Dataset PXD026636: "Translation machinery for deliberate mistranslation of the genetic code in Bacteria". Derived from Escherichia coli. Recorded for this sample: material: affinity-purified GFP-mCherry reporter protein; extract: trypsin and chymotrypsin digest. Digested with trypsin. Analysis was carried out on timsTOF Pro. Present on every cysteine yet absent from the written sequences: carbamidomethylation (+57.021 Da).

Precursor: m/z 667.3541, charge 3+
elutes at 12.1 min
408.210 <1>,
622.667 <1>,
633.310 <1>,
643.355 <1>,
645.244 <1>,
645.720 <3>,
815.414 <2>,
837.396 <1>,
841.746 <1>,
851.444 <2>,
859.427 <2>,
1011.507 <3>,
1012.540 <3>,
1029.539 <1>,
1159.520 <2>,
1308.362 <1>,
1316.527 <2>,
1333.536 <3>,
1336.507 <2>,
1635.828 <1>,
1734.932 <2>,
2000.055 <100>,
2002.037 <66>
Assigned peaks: {"815.414": "y7", "408.210": "y7^2", "1734.932": "y16", "2000.055": "p"}
Candidate: HQQGQPLSLPVHVADAFR 0.60; none of these 0.40
Measured neutral mass: 1999.040 Da